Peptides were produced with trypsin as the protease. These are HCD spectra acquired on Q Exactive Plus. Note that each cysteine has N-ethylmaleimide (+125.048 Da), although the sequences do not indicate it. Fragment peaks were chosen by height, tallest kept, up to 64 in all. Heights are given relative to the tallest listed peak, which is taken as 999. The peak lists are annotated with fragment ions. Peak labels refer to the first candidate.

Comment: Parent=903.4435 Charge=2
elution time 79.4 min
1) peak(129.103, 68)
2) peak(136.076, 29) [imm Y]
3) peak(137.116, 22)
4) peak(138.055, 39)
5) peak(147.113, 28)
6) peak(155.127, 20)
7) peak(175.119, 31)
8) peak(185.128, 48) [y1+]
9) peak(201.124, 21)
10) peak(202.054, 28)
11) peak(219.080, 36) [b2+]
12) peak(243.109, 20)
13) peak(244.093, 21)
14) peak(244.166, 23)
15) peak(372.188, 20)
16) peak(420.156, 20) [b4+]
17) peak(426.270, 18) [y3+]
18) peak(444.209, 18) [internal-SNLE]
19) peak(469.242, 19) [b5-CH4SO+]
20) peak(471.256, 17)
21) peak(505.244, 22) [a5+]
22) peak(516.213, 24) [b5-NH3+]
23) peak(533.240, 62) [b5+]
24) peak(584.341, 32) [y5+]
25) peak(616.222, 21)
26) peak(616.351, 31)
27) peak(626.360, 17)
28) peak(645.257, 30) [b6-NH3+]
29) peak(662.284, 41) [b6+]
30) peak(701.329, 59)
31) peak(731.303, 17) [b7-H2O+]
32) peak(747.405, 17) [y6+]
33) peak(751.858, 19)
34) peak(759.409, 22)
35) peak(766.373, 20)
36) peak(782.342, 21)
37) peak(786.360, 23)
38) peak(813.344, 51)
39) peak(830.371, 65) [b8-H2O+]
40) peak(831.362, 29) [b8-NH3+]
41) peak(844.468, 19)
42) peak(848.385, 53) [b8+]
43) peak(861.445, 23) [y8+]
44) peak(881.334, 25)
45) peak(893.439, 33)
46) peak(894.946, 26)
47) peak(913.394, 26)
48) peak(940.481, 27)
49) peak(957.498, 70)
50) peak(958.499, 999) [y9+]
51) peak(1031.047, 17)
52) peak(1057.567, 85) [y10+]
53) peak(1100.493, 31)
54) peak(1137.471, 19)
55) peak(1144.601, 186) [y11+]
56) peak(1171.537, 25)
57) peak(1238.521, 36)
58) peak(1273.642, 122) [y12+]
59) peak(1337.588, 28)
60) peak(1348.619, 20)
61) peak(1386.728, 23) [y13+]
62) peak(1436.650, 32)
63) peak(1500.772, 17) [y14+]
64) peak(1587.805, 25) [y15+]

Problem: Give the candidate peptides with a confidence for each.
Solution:
1) AM(+15.99)SNLESVPGGYSALQR(+10.01) - firm, 99%

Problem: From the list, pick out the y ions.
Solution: y1, y3, y5, y6, y8, y9, y10, y11, y12, y13, y14 and y15.

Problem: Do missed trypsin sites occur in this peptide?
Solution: Zero missed sites.